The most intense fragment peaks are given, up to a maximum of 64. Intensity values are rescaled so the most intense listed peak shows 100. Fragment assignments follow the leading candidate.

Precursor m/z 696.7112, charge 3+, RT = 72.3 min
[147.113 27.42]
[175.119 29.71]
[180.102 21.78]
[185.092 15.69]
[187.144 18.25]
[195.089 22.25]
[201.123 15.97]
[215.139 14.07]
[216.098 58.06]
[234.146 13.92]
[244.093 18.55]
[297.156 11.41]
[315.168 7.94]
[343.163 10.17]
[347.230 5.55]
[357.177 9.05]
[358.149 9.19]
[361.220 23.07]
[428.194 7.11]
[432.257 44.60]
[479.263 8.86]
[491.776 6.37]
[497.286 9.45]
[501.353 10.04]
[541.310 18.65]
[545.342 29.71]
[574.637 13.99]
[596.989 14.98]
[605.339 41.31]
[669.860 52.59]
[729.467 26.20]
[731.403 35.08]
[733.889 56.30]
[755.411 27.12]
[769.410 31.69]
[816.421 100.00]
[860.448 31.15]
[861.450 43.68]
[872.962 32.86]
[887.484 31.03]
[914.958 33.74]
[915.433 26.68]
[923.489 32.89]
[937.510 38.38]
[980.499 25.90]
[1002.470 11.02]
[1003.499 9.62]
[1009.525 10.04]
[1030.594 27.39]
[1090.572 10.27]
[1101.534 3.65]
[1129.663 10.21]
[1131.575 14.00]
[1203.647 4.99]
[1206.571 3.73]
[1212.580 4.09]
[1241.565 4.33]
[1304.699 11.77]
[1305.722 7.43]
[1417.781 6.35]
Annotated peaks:
| m/z | ion |
|---|---|
| 147.113 | y1 |
| 234.146 | y2 |
| 347.230 | y3 |
| 1090.572 | y9 |
| 1203.647 | y10 |
| 1304.699 | y11 |
| 1417.781 | y12 |
| 887.484 | y15 2+ |
| 216.098 | b2 |
| 315.168 | b3 |
| 297.156 | b3-H2O |
| 733.889 | b13-NH3 2+ |
Call: SQVDQLLTISLREEELSK (confidence 0.99)
Calculated mass: 2087.1110 Da; Error: +0.4 ppm; Neutral mass: 2087.112 Da; Order taken from the database: S1-Q2, D4-L6, S10-E15

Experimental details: This one is from Mus musculus. The sample: material: nuclear extract; extract: GFP-trap immunoprecipitate. The peptides come from proteins digested with trypsin. Instrument used: Q Exactive HF-X. Fragmentation used: HCD.